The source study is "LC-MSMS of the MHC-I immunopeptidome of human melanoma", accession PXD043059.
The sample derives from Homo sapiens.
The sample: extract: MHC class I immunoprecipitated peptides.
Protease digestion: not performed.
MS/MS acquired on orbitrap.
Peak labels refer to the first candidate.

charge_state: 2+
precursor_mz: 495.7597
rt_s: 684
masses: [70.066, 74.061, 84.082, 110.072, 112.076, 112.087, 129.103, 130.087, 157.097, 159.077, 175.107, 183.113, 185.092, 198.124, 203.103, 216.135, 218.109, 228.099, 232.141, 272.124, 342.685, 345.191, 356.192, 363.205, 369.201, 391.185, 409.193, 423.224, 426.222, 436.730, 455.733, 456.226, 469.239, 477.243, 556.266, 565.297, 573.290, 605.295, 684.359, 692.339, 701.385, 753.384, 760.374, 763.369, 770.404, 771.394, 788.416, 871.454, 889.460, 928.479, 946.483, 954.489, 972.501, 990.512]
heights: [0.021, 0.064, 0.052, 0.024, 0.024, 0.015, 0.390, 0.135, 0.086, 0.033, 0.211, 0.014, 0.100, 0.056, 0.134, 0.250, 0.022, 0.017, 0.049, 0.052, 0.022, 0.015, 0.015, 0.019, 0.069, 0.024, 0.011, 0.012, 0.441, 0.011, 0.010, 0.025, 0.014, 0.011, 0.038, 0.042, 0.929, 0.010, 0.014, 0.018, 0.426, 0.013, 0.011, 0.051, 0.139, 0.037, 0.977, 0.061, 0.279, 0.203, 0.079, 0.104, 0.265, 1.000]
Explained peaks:
232.141 → y2 +GR
369.201 → y3 +H
426.222 → y4 +G
573.290 → y5 +F
701.385 → y6 +K
788.416 → y7 +S
889.460 → y8 +T
203.103 → b2 +TT
565.297 → b5 +SKF
409.193 → y4-17
556.266 → y5-17
684.359 → y6-17
342.685 → y6-17^2+
770.404 → y7-18
771.394 → y7-17
871.454 → y8-18
185.092 → b2-18
272.124 → b3-18
605.295 → b6-17
74.061 → a1
175.107 → a2
990.512 → p
198.124 → internal SK-18
216.135 → internal SK
345.191 → internal SKF-18
363.205 → internal SKF
84.082 → imm. K-17
110.072 → imm. H
112.087 → imm. R-17
Match: TTSKFGHGR 0.99
Monoisotopic mass: 989.5043 Da | Share of listed intensity explained: 78% | Cleavages seen: 7 of 8 | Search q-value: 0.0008 | Neutral mass: 989.505 Da | Stretches of unproven order: G8-R9